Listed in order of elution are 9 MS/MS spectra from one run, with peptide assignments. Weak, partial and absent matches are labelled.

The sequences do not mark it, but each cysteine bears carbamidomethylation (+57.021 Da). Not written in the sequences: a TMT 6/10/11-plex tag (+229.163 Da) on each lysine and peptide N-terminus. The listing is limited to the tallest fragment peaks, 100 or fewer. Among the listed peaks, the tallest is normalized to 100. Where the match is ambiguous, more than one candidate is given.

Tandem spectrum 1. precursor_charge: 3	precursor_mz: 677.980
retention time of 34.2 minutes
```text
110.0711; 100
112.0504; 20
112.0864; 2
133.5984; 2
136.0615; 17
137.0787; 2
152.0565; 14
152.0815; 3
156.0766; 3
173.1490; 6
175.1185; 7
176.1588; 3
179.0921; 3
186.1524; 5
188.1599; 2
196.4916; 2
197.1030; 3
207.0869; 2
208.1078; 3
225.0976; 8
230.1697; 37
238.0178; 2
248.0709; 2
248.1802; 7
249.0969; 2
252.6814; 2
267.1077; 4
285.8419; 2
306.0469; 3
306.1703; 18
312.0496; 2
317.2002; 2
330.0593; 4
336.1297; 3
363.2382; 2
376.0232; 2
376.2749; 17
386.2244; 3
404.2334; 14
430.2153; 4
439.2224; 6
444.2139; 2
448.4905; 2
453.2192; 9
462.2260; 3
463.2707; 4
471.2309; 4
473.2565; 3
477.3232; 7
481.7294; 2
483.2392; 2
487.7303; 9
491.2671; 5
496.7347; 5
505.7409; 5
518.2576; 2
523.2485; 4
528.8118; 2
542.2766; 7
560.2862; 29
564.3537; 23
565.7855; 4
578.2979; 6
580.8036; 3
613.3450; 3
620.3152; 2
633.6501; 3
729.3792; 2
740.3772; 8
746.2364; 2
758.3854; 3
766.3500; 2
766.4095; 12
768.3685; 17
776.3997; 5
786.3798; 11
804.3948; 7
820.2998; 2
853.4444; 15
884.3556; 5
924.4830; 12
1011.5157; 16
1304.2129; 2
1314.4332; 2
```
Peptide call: SSSSPEHS(ph)ASSDSTK
Probability: 0.70
Other contenders: SSSS(ph)PEHSASSDSTK 0.30
Organism: Homo sapiens
What each peak is (top candidate):
110.0711 → Imm-H
230.1697 → intact tag
249.0969 → int EH-H2O
267.1077 → int EH
317.2002 → b1
376.2749 → y1
386.2244 → b2-H2O
404.2334 → b2
462.2260 → b7-H2O²⁺
463.2707 → a3
471.2309 → b7²⁺
473.2565 → b3-H2O
477.3232 → y2
491.2671 → b3
505.7409 → b8-H3PO4²⁺
560.2862 → b4-H2O
564.3537 → y3
565.7855 → y9-H3PO4²⁺
578.2979 → b4
766.4095 → y5
776.3997 → a6
786.3798 → b6-H2O
804.3948 → b6
853.4444 → y6
924.4830 → y7

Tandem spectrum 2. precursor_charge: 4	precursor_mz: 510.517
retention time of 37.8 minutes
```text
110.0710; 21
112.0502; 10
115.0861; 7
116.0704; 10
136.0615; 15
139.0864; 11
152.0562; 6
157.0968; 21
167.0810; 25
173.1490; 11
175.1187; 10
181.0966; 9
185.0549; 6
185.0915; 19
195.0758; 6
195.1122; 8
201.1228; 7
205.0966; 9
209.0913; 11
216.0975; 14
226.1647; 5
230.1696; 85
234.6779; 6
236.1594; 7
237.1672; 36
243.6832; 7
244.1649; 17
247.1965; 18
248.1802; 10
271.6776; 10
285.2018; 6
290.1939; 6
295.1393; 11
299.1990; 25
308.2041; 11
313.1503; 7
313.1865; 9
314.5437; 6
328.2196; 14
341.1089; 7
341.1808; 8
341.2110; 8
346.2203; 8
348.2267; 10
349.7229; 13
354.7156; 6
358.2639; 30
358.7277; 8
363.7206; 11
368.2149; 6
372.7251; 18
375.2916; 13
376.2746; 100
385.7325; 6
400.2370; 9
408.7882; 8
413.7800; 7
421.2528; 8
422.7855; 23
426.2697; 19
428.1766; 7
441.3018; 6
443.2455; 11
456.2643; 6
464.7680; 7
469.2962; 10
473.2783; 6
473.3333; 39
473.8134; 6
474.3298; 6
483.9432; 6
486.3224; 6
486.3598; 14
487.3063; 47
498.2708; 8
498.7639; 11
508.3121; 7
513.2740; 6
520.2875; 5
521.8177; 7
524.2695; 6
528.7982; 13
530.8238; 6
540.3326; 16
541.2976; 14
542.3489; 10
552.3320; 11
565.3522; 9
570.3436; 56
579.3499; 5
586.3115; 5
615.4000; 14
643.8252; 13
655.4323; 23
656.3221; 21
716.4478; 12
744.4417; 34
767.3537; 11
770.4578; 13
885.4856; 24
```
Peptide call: LQALDDMVS(ph)ADIGILR
Probability: 0.35
What each peak is:
175.1187 → y1
230.1696 → intact tag
528.7982 → y10-H3PO4²⁺
542.3489 → b3
586.3115 → y11-H3PO4²⁺
643.8252 → y12-H3PO4²⁺
655.4323 → b4
770.4578 → b5
885.4856 → b6

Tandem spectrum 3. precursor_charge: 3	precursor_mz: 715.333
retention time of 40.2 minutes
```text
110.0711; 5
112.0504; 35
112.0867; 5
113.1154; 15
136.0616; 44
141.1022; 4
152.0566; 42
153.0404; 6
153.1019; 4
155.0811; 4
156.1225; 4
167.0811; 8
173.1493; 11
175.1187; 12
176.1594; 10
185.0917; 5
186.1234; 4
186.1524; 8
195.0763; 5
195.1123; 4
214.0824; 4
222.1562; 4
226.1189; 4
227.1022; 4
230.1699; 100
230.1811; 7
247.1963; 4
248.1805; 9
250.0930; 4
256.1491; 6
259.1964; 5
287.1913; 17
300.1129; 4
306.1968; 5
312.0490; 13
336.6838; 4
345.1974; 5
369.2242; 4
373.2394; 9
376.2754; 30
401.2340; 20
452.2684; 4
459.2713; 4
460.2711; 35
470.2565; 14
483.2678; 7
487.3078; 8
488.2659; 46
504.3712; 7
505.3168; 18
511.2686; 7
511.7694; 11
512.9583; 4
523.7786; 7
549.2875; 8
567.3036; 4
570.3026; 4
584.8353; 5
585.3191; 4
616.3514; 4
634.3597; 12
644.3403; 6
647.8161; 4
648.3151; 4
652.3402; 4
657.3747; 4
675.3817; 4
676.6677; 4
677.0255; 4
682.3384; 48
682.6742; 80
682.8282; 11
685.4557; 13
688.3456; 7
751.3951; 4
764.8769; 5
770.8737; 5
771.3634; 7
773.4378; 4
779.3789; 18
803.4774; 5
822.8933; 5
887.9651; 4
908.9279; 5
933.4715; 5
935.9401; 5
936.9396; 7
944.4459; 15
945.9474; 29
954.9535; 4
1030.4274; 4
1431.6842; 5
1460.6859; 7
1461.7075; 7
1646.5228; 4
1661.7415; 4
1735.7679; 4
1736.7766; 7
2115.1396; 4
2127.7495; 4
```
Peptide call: GNSPPS(ph)SGEACREEK isolated at M+1
Probability: 0.95
Organism: Homo sapiens
Residues whose order the peaks leave open: P5-S6, S7-E9, A10-R12
What each peak is:
112.0867 → Imm-R-NH3
230.1699 → intact tag
259.1964 → a1
287.1913 → b1
373.2394 → a2
376.2754 → y1
401.2340 → b2
460.2711 → a3
470.2565 → b3-H2O
487.3078 → y2-H2O
488.2659 → b3
505.3168 → y2
511.2686 → y6²⁺
511.7694 → y6²⁺+i
567.3036 → b4-H2O
585.3191 → b4
616.3514 → y3-H2O
634.3597 → y3
647.8161 → y9²⁺
648.3151 → y9²⁺+i
682.3384 → prec-H3PO4³⁺
682.6742 → prec-H3PO4³⁺+i
751.3951 → b6-H3PO4
773.4378 → y4-NH3
779.3789 → y12-H3PO4²⁺
822.8933 → y13-H3PO4²⁺
933.4715 → y5-NH3
1460.6859 → y11-H3PO4

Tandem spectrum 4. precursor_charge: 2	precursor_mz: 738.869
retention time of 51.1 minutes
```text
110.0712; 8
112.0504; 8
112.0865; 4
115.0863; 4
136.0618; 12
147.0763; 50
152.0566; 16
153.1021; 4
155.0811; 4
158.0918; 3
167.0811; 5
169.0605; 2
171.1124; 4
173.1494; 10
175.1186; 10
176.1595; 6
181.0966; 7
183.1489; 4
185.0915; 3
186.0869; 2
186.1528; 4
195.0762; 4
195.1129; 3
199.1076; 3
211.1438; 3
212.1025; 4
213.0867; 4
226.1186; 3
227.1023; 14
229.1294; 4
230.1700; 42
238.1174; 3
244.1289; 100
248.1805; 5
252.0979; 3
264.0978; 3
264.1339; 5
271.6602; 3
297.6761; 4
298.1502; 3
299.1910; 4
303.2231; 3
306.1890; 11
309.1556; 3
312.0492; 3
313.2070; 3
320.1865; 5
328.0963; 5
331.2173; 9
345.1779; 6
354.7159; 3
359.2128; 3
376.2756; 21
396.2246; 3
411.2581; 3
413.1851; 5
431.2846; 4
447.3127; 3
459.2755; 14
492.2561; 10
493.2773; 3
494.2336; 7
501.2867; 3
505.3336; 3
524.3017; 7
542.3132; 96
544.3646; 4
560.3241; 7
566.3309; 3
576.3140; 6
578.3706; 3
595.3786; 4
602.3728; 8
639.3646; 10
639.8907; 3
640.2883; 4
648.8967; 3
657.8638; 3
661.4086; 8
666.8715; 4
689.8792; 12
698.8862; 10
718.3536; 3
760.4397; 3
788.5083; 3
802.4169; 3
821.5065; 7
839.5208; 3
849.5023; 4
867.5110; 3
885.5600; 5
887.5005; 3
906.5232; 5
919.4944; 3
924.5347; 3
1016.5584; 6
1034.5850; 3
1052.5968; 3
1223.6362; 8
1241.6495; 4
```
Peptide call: TQTPPLGQT(ph)PQ
Probability: 0.98
Organism: Homo sapiens
Residues whose order the peaks leave open: P4-L6
What each peak is:
147.0763 → y1
158.0918 → int GQ-CO
171.1124 → int LG
181.0966 → int TP-H2O
183.1489 → int PL-CO
186.0869 → int GQ
195.1129 → int PP
199.1076 → int TP
211.1438 → int PL
226.1186 → y2-H2O
227.1023 → y2-NH3
230.1700 → intact tag
244.1289 → y2
303.2231 → a1
331.2173 → b1
396.2246 → int PLGQ
431.2846 → a2
459.2755 → b2
493.2773 → int PPLGQ
542.3132 → b3-H2O
560.3241 → b3
639.3646 → b4-H2O
689.8792 → prec-H3PO4²⁺
839.5208 → a6
849.5023 → b6-H2O
867.5110 → b6
906.5232 → b7-H2O
924.5347 → b7
1034.5850 → b8-H2O
1052.5968 → b8

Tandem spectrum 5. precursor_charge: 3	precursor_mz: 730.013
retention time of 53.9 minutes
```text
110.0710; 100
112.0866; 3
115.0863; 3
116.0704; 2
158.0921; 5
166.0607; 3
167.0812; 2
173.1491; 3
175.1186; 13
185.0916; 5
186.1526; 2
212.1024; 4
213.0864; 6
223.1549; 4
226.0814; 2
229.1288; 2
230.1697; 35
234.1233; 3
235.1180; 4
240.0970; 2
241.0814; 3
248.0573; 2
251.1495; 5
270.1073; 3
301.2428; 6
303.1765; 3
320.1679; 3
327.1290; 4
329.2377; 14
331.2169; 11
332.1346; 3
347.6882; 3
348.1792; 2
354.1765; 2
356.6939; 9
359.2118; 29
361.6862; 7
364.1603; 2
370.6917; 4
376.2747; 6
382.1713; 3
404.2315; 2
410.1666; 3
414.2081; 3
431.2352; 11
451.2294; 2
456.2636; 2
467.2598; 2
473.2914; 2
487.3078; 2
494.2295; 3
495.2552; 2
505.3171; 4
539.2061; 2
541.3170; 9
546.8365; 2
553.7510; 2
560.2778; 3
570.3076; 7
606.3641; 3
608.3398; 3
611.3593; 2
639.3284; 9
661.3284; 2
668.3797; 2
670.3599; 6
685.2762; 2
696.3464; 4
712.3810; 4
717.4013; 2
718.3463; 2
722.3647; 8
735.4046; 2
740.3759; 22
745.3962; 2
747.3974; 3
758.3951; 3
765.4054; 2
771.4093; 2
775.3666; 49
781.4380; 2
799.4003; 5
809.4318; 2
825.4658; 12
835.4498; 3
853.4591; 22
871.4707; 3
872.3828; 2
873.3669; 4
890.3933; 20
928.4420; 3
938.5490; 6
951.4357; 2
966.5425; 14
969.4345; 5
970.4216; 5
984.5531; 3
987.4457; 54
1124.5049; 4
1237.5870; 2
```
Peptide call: EPNS(ph)TILHPN(deam)GGTEQGAR
Probability: 0.90
Organism: Homo sapiens
Residues whose order the peaks leave open: S4-I6, G16-A17
What each peak is:
110.0710 → Imm-H
112.0866 → Imm-R-NH3
158.0921 → y1-NH3
175.1186 → y1
185.0916 → int PN(deam)-CO
212.1024 → int PN
213.0864 → int PN(deam)
223.1549 → int LH-CO
229.1288 → y2-NH3
230.1697 → intact tag
235.1180 → int HP
251.1495 → int LH
270.1073 → int PN(deam)G
303.1765 → y3
327.1290 → int PN(deam)GG
331.2169 → a1
359.2118 → b1
414.2081 → y4-NH3
431.2352 → y4
456.2636 → b2
494.2295 → y10²⁺
553.7510 → y11-H2O²⁺
560.2778 → y5
570.3076 → b3
639.3284 → b4-H3PO4
661.3284 → y6
718.3463 → y7
740.3759 → b5-H3PO4
775.3666 → y8
853.4591 → b6-H3PO4
872.3828 → y9-H2O
873.3669 → y9-NH3
890.3933 → y9
951.4357 → b6
966.5425 → b7-H3PO4
969.4345 → y10-H2O
970.4216 → y10-NH3
987.4457 → y10
1124.5049 → y11
1237.5870 → y12

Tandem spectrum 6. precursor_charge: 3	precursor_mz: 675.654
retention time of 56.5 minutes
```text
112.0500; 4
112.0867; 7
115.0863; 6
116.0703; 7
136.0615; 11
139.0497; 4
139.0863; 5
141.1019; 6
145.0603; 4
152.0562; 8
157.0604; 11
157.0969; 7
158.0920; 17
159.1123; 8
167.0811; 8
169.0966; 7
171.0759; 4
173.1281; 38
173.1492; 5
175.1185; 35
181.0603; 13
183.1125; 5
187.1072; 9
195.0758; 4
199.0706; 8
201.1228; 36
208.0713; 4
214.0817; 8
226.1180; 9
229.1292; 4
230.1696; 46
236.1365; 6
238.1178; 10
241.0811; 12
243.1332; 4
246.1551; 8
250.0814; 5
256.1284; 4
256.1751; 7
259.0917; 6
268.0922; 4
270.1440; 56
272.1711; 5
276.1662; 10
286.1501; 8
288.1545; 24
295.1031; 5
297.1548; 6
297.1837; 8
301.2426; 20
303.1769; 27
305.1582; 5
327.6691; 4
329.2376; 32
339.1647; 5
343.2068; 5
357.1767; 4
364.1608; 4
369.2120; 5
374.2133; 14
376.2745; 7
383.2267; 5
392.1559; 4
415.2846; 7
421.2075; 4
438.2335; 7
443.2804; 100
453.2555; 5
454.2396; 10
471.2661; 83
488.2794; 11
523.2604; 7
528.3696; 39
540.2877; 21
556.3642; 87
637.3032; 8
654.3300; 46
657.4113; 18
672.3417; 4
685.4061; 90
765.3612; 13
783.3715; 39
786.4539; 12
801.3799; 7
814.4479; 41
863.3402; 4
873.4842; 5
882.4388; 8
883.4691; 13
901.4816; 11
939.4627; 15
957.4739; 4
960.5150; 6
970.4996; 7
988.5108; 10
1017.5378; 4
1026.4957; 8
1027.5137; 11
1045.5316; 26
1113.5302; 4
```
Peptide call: VNLEESSGVENS(ph)PAGAR
Probability: 0.99
Organism: Homo sapiens
Residues whose order the peaks leave open: V9-S12
What each peak is:
112.0867 → Imm-R-NH3
141.1019 → int PA-CO
145.0603 → int SG
157.0969 → int GV
158.0920 → y1-NH3
169.0966 → int PA
175.1185 → y1
226.1180 → int PAG
229.1292 → y2-NH3
230.1696 → intact tag
236.1365 → y5²⁺
241.0811 → int EE-H2O
243.1332 → int LE
246.1551 → y2
259.0917 → int EE
286.1501 → y3-NH3
297.1548 → int PAGA
301.2426 → a1
303.1769 → y3
327.6691 → y7-H3PO4²⁺
329.2376 → b1
339.1647 → int NLE-H2O
357.1767 → int NLE
374.2133 → y4
415.2846 → a2
443.2804 → b2
454.2396 → y5-NH3
471.2661 → y5
528.3696 → a3
540.2877 → y6-H3PO4
556.3642 → b3
654.3300 → y7-H3PO4
657.4113 → a4
685.4061 → b4
783.3715 → y8-H3PO4
786.4539 → a5
814.4479 → b5
863.3402 → y8-H2O
873.4842 → a6
882.4388 → y9-H3PO4
883.4691 → b6-H2O
901.4816 → b6
939.4627 → y10-H3PO4
960.5150 → a7
970.4996 → b7-H2O
988.5108 → b7
1017.5378 → a8
1026.4957 → y11-H3PO4
1027.5137 → b8-H2O
1045.5316 → b8
1113.5302 → y12-H3PO4

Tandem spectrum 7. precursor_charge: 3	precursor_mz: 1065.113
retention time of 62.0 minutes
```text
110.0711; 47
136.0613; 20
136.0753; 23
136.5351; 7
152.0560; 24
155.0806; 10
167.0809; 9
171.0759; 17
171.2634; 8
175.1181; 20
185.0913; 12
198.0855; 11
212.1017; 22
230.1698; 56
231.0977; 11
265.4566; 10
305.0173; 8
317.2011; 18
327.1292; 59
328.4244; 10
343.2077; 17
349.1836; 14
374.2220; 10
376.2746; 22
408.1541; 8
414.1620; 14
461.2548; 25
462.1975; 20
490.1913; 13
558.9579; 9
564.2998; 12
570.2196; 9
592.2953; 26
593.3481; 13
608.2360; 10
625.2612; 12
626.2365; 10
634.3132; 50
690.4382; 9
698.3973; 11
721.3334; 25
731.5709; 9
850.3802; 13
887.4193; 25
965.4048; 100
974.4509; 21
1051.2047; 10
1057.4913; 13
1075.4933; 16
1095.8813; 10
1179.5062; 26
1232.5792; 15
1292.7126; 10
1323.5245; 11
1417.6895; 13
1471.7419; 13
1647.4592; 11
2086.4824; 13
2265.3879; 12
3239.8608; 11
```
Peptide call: SGSMEEDVDTSPGGDYYTSPSS(ph)PTSSSR isolated at M+1
Probability: 0.95
Organism: Homo sapiens
Residues whose order the peaks leave open: V8-D9, T10-S22, P23-S25
What each peak is:
136.0753 → Imm-Y
175.1181 → y1
212.1017 → int PGG
230.1698 → intact tag
317.2011 → b1
327.1292 → int PGGD
349.1836 → y3
374.2220 → b2
461.2548 → b3
490.1913 → int PGGDY
564.2998 → a4
592.2953 → b4
634.3132 → y6
721.3334 → b5
850.3802 → b6
887.4193 → y9-H3PO4
965.4048 → b7
974.4509 → y10-H3PO4
1075.4933 → y11-H3PO4
1179.5062 → b9

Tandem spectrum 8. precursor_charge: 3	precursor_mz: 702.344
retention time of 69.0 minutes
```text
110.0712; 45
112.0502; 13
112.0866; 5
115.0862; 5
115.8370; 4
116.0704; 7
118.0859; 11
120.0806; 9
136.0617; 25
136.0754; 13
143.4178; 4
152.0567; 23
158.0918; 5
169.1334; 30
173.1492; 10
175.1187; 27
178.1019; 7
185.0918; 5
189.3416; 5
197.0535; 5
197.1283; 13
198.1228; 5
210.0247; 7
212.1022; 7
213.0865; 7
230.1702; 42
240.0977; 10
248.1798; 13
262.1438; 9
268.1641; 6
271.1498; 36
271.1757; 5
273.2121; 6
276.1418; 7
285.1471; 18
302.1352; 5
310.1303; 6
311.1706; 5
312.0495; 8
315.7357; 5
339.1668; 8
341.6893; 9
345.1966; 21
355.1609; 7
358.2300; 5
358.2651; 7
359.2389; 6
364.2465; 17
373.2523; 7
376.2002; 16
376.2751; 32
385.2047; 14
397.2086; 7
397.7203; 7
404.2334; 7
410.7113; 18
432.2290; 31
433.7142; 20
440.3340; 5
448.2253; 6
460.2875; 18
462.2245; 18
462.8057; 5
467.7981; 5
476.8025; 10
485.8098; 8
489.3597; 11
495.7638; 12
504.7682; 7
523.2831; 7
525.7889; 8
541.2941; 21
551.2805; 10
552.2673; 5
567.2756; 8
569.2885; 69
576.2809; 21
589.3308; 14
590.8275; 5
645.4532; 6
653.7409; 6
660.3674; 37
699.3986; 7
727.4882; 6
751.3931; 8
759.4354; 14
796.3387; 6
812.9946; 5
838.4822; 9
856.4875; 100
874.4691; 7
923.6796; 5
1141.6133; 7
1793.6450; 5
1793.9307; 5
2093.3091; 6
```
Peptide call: DSHLS(ph)N(deam)GLDPVAETAIR
Probability: 0.90
Organism: Homo sapiens
Residues whose order the peaks leave open: S5-N6, G7-D9, A15-I16
What each peak is:
110.0712 → Imm-H
112.0866 → Imm-R-NH3
158.0918 → y1-NH3
169.1334 → int PV-CO
175.1187 → y1
185.0918 → int DP-CO
197.1283 → int PV
213.0865 → int DP
230.1702 → intact tag
268.1641 → int PVA
271.1757 → y2-NH3
276.1418 → b3-H2O²⁺
285.1471 → b3²⁺
302.1352 → int AET
341.6893 → b4²⁺
345.1966 → b1
359.2389 → y3
376.2002 → b5-H3PO4²⁺
397.2086 → int PVAE
404.2334 → a2
432.2290 → b2
433.7142 → b6-H3PO4²⁺
460.2875 → y4
462.2245 → b7-H3PO4²⁺
541.2941 → a3
551.2805 → b3-H2O
569.2885 → b3
576.2809 → b9-H3PO4²⁺
589.3308 → y5
660.3674 → y6
751.3931 → b5-H3PO4
759.4354 → y7
838.4822 → y8-H2O
856.4875 → y8
1141.6133 → y11

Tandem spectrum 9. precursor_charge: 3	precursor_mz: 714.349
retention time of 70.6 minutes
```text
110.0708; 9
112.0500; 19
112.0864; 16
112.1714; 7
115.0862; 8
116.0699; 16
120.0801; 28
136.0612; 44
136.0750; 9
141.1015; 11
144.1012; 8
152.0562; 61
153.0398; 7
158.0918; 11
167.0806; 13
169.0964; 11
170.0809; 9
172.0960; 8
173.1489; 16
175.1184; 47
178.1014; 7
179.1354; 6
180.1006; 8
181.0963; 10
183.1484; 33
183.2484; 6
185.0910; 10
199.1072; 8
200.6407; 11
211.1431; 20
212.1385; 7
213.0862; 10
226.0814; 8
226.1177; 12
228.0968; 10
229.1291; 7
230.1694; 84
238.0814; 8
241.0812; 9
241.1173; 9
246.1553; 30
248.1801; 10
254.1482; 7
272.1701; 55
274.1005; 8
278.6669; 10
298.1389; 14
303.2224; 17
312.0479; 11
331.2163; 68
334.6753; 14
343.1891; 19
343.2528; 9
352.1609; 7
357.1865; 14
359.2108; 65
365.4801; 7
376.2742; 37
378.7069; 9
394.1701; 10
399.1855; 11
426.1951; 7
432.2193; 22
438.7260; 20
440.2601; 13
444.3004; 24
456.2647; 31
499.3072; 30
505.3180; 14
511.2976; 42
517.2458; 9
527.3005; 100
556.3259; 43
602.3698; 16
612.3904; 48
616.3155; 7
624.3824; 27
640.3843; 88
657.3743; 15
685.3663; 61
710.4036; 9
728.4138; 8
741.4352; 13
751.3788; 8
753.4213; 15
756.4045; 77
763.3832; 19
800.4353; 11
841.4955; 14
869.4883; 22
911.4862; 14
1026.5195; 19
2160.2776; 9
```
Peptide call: TPQEAIM(ox)DGTEIAVS(ph)PR isolated at M+1
Probability: 0.99
Organism: Homo sapiens
Residues whose order the peaks leave open: P2-Q3, M7-S15
What each peak is:
112.0864 → Imm-R-NH3
158.0918 → y1-NH3
175.1184 → y1
230.1694 → intact tag
272.1701 → y2
274.1005 → int DGT
303.2224 → a1
331.2163 → b1
426.1951 → int PQEA
440.2601 → y4-H3PO4
511.2976 → y5-H3PO4
556.3259 → b3
624.3824 → y6-H3PO4
657.3743 → a4
685.3663 → b4
728.4138 → a5
753.4213 → y7-H3PO4
756.4045 → b5
841.4955 → a6
869.4883 → b6
911.4862 → y9-H3PO4
1026.5195 → y10-H3PO4

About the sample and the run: Species sampled: Homo sapiens. Peptides were produced with trypsin as the protease. Which instrument? Q Exactive.